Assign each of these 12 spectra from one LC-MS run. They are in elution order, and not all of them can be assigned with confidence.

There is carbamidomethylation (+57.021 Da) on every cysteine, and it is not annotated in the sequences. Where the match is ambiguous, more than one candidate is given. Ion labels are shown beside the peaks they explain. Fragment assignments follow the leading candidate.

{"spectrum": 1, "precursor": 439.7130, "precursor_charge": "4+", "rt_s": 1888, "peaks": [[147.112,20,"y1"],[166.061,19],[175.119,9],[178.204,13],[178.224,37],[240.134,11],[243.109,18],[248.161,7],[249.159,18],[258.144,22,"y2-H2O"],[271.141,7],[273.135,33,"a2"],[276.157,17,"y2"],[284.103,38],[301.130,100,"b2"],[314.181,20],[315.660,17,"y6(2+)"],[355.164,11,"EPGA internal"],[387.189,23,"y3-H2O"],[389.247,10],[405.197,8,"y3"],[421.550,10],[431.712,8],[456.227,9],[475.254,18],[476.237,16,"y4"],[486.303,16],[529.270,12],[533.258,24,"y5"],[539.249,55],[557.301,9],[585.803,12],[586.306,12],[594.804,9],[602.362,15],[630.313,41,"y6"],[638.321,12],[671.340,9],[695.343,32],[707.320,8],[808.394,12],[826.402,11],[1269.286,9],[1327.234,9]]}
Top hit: YHPDKNK(gg)EPGAEEK
Confidence in the match: toss-up, 60%
Other possibilities: YHPDK(gg)NKEPGAEEK (toss-up, 40%)
Taxon: Homo sapiens

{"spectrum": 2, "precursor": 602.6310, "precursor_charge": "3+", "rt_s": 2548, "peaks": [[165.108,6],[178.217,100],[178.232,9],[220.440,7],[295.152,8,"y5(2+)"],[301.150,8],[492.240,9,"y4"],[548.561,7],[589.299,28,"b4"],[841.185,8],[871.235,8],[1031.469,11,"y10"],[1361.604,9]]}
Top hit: FQK(gg)ASVSGPNSPSETR
Confidence in the match: very likely, 90%
Matched intensity: 25% | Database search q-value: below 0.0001 | Taxon: Homo sapiens

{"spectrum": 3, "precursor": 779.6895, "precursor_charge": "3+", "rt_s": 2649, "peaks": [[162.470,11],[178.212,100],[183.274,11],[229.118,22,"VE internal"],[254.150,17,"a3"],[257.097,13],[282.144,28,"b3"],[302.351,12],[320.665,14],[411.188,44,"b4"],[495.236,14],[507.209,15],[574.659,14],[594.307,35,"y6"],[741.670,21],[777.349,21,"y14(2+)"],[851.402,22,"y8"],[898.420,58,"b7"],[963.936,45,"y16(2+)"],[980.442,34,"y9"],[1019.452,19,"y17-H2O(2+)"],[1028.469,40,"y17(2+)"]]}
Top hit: (pyro)-QAVEMK(gg)NDKSEEEQSSSSVK
Confidence in the match: likely, 75%
Other possibilities: (pyro)-QAVEMKNDK(gg)SEEEQSSSSVK (long shot, 10%)
Taxon: Homo sapiens

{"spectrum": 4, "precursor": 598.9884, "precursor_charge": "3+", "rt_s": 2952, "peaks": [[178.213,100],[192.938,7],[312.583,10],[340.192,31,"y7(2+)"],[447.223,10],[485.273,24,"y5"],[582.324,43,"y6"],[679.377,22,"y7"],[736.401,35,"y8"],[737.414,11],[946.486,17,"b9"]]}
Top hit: AATK(gg)QAGGFLGPPPPSGK
Confidence in the match: very likely, 90%
Matched intensity: 55% | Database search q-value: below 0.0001 | Taxon: Homo sapiens

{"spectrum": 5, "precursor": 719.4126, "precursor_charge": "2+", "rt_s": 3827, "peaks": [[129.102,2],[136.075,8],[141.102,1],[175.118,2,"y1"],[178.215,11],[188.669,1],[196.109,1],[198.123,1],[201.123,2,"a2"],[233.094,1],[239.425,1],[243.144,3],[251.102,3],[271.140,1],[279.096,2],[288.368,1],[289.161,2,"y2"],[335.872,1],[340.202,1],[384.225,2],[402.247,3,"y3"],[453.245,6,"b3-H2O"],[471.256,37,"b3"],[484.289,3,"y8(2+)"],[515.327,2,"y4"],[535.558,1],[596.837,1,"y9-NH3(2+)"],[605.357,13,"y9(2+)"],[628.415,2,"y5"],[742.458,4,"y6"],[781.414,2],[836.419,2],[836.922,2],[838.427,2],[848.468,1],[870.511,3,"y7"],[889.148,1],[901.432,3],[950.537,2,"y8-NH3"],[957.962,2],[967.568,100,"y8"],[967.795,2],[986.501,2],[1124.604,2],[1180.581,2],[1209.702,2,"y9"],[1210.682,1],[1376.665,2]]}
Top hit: DLK(gg)PQNLLINR
Confidence in the match: near certain, 99%
Matched intensity: 72% | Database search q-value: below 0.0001 | Taxon: Homo sapiens

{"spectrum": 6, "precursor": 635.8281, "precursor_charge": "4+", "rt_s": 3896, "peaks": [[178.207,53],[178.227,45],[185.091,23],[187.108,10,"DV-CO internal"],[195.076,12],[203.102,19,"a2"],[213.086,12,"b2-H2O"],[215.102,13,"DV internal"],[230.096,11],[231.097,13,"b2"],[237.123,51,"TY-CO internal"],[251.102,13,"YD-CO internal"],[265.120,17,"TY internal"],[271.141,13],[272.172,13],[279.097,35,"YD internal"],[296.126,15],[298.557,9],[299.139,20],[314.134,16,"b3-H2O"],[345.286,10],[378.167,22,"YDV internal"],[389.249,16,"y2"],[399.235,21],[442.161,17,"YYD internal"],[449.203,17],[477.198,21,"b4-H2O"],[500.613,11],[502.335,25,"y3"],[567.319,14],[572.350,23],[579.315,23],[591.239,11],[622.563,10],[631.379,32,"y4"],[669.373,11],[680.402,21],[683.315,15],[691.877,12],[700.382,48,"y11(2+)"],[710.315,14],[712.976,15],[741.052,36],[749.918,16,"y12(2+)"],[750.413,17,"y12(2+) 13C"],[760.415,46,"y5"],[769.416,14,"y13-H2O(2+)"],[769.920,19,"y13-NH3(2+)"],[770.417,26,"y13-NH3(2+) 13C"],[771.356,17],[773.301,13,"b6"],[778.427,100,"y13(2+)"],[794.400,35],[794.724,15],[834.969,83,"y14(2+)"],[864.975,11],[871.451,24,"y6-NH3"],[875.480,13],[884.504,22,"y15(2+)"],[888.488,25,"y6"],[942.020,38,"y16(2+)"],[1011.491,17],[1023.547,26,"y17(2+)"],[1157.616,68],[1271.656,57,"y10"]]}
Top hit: ETTYYDVLGVKPNATQEELK(gg)K
Confidence in the match: very likely, 95%
Matched intensity: 58% | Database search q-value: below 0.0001 | Taxon: Homo sapiens

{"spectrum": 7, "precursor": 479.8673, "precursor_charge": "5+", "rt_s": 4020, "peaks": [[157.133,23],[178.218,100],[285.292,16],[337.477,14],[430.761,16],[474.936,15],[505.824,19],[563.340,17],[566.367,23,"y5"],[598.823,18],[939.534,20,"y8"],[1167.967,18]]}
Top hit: K(gg)VEDAKIAILTCPFEPPKPK
Confidence in the match: toss-up, 40%
Other possibilities: KVEDAK(gg)IAILTCPFEPPKPK (long shot, 15%); other (toss-up, 45%)

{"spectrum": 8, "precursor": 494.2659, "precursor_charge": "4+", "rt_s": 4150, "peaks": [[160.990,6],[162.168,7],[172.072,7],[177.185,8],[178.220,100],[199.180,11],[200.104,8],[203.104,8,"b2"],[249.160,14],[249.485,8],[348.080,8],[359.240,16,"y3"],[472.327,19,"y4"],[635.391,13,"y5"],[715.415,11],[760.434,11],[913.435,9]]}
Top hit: TTGNATVDHLSK(gg)YLALR
Confidence in the match: very likely, 90%
Matched intensity: 21% | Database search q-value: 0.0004 | Taxon: Homo sapiens

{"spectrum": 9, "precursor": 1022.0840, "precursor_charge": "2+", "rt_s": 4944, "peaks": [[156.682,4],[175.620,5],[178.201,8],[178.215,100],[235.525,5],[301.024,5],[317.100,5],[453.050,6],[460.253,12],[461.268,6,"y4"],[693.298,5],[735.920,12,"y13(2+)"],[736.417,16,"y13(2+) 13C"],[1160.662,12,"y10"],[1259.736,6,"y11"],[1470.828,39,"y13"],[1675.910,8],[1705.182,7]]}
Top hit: VGVIGFPNVGK(gg)SSIINSLK
Confidence in the match: toss-up, 55%
Other possibilities: other (toss-up, 45%)

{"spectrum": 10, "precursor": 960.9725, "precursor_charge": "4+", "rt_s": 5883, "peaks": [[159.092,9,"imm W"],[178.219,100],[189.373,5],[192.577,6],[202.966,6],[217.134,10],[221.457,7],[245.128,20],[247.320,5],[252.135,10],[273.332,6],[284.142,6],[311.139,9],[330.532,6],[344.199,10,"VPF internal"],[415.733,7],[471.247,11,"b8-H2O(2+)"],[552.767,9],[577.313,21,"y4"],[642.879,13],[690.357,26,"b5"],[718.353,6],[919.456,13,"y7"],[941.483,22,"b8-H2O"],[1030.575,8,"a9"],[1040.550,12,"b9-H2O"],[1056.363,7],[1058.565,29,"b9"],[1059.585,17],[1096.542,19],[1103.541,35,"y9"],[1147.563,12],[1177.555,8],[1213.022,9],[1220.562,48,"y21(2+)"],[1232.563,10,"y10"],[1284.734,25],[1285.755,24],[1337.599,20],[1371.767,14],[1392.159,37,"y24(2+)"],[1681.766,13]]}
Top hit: K(gg)IGYNPATVPFVPISGWHGDNMLEPSPNMPWFK
Confidence in the match: toss-up, 60%
Other possibilities: other (toss-up, 40%)

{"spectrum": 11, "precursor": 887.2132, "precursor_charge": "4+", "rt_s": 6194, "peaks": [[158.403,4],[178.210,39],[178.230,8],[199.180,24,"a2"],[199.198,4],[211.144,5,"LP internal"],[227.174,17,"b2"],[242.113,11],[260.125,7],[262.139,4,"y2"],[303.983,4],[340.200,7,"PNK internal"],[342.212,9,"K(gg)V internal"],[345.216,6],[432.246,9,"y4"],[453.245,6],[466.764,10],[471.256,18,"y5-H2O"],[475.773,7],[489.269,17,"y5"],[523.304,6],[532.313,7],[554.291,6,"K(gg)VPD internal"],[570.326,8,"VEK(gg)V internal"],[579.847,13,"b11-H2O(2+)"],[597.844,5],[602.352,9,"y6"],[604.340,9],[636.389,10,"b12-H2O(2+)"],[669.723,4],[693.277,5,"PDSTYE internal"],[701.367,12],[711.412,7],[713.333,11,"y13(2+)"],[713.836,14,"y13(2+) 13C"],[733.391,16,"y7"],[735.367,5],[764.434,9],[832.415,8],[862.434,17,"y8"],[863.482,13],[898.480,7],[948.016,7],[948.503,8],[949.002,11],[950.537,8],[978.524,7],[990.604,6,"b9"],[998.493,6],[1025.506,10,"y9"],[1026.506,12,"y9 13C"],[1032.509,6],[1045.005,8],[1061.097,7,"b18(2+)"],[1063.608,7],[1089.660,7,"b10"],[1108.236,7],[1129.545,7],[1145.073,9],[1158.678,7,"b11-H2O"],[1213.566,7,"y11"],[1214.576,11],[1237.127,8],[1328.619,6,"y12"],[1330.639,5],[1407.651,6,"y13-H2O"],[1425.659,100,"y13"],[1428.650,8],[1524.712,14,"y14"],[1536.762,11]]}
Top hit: ILPNKVDPLVSLMMVEK(gg)VPDSTYEMIGGLDK
Confidence in the match: very likely, 85%
Other possibilities: other (long shot, 15%)
Matched intensity: 55% | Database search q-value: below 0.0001 | Taxon: Homo sapiens

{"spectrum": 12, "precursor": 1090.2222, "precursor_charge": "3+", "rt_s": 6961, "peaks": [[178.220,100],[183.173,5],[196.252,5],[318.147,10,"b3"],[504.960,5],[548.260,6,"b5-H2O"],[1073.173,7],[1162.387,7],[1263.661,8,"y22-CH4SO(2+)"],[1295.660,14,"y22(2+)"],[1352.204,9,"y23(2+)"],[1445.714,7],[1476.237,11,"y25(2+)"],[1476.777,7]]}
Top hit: M(ox)AVTFIGNSTAIQELFKRISEQFTAM(ox)FR
Confidence in the match: toss-up, 60%
Other possibilities: other (toss-up, 40%)

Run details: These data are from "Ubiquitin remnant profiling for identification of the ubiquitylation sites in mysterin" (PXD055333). Species: Homo sapiens. Experimental condition: strain: HEK293T; material: cells; genotype: mysterin RING finger mutant (H4014N) overexpression; extract: K-ε-GG ubiquitin remnant peptide enrichment. The proteins were cleaved with trypsin. Instrument = Orbitrap Fusion Lumos; fragmentation = HCD.